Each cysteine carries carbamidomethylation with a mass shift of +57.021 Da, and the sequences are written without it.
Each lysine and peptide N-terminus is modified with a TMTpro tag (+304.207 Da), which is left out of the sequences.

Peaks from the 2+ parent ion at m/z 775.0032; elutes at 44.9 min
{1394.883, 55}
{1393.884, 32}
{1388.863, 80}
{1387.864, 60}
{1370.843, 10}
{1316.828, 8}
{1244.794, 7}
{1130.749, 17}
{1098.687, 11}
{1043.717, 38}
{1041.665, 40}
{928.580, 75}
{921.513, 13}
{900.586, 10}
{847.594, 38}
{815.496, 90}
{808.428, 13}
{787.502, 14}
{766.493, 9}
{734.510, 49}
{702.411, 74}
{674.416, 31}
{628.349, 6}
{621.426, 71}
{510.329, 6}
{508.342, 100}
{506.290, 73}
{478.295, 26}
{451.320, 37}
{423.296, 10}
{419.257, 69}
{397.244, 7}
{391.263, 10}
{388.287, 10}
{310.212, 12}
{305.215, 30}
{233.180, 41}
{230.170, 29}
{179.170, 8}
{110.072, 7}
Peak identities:
y1	451.320
y2	508.342
y3	621.426
y4	734.510
y5	847.594
y7	1043.717
y8	1130.749
b1	419.257
b2	506.290
b4	702.411
b5	815.496
b6	928.580
b7	1041.665
b8	1098.687
a1	391.263
a2	478.295
a4	674.416
a5	787.502
a6	900.586
precursor-17^2	766.493
internal-PVL	310.212
internal-SPVL	397.244
internal-PVLL	423.296
intact tag	305.215
Proposed sequence: NSPVLLLGK
Probability: 99%
Modifications: only the fixed ones
Mass error: +1.4 ppm
Explained intensity: 71%
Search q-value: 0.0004
Protein match: Cysteine protease ATG4C (ATG4C, Q96DT6)
Residues: 38-46
Taxon: Homo sapiens
Precursor neutral mass: 1547.992 Da
Order not shown by the fragments: P3-V4

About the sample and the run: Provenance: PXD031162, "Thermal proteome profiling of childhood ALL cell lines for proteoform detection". This sample is of Homo sapiens origin. Sample conditions: material: cells; health: childhood B cell precursor acute lymphoblastic leukemia; extract: soluble protein after heat treatment; fraction: 56. Protein cleavage by trypsin. Precursors were fragmented using HCD; instrument: Q Exactive HF.